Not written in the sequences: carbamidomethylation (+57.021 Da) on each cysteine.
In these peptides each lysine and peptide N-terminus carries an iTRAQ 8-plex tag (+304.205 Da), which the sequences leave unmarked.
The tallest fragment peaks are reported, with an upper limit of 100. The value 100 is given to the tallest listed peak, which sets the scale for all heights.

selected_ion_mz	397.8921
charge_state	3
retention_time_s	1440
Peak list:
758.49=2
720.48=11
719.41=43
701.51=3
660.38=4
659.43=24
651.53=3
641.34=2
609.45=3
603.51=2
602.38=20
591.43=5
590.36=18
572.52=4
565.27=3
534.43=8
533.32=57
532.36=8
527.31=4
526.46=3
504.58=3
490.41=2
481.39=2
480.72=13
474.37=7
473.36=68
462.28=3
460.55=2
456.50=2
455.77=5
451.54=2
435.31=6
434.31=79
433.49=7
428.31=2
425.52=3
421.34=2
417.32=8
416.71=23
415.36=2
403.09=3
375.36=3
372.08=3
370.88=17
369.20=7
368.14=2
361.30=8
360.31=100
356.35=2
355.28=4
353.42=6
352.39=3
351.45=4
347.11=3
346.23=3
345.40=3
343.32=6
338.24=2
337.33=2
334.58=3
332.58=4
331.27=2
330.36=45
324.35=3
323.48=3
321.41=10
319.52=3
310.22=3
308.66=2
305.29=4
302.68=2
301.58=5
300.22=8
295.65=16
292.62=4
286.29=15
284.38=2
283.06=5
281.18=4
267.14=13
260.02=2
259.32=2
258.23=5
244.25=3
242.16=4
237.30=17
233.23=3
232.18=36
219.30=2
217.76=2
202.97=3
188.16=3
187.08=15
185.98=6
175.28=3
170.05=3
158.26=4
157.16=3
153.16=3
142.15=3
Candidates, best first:
1. EVGELQGR	firm, 99%
Mass error: -1.5 ppm
Cleavages seen: 6 of 7
Protein: Myosin heavy chain 14 (Myh14, A0A8I6A9A3)
Residues the ladder does not order: G7-R8
Identified fragments: 232.18 is y_2 | 237.30 is y_4^2 | 321.41 is y_6-H2O^2 | 330.36 is y_6^2 | 360.31 is y_3 or b_4^2 | 370.88 is y_7-H2O^2 | 416.71 is b_5^2 | 434.31 is b_1 | 435.31 is b_1 13C | 473.36 is y_4 | 474.37 is y_4 13C | 480.72 is b_6^2 | 533.32 is b_2 | 534.43 is b_2 13C | 590.36 is b_3 | 591.43 is b_3 13C | 602.38 is y_5 | 603.51 is y_5 13C | 659.43 is y_6 | 660.38 is y_6 13C | 719.41 is b_4 | 720.48 is b_4 13C | 758.49 is y_7

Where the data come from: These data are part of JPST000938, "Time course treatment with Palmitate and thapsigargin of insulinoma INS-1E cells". Species of origin: Rattus rattus. Sample conditions: material: INS-1E insulinoma cells; strain: INS-1E. Digested with trypsin. The instrument was LTQ Orbitrap Velos, and the fragmentation method was CID. Fragments were measured at unit resolution, so match them within 0.5 m/z.